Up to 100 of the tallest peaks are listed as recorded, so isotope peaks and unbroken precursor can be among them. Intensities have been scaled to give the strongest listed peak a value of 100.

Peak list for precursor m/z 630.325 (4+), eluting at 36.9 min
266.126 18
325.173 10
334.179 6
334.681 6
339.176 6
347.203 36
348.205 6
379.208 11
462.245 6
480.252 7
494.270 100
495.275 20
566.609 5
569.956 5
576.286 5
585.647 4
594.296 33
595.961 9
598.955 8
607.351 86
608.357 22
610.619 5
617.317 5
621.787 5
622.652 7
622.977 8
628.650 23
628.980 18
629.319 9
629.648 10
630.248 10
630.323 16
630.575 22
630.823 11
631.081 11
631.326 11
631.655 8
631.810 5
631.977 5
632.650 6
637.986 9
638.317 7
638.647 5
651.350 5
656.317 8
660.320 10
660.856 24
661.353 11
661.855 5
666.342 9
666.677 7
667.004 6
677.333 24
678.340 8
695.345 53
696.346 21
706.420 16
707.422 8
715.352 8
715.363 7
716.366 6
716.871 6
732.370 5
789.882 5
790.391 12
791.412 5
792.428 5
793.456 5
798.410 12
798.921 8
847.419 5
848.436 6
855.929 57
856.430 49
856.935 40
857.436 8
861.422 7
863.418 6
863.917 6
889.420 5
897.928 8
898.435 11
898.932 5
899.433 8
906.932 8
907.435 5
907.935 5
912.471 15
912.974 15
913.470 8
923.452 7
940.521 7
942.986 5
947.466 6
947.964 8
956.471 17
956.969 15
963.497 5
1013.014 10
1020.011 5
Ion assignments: y3 +ATR at 347.203; y4 +F at 494.270; y5 +L at 607.351; y6 +V at 706.420; y7 +S at 793.456; y8 +F at 940.521; y11++ +HKD at 660.856; y13++ +FQ at 798.410; y14++ +D at 855.929; y15++ +I at 912.471; y17++ +NT at 1020.011; b2 +HQ at 266.126; b3 +I at 379.208; b4 +T at 480.252; b5 +N at 594.296; b6 +T at 695.345; b8 +ID at 923.452; b12++ at 732.370; b13++ +D at 789.882; b14++ +F at 863.418; b15++ +S at 906.932; b16++ +V at 956.471; b16+++ at 637.986; b17++ +L at 1013.014; b4-H2O at 462.245; b5-H2O at 576.286; b6-H2O at 677.333; b6-H2O++ at 339.176; b7-NH3 at 791.412; b15-H2O++ at 897.928; b15-NH3++ at 898.435; b16-H2O++ at 947.466; b16-NH3++ at 947.964; parent++++ at 630.323; y3 iso1 at 348.205; y4 iso1 at 495.275; y5 iso1 at 608.357; parent++++ iso1 at 630.575; parent++++ iso2 at 630.823; b16+++ iso1 at 638.317; b16+++ iso2 at 638.647; y11++ iso1 at 661.353; y11++ iso2 at 661.855; b6-H2O iso1 at 678.340; b6 iso1 at 696.346; y6 iso1 at 707.422; y14++ iso1 at 856.430; y14++ iso2 at 856.935; y14++ iso3 at 857.436; b14++ iso1 at 863.917; b15-NH3++ iso1 at 898.932; b15-NH3++ iso2 at 899.433; b15++ iso1 at 907.435; b15++ iso2 at 907.935; y15++ iso1 at 912.974; y15++ iso2 at 913.470; b16++ iso1 at 956.969
Assignment: HQITNTIDFQHKDFSVLFATR, 0.99
Molecular formula: C114H172N32O33
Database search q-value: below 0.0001
Observed mass: 2517.271 Da

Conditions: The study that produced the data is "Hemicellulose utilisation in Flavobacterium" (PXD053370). Taxonomy: Flavobacterium sp. F52. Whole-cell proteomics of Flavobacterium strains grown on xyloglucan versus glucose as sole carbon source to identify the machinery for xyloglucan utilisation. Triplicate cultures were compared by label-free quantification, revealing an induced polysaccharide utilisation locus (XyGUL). Enzymatic digestion was performed using trypsin. Recorded on Orbitrap Fusion.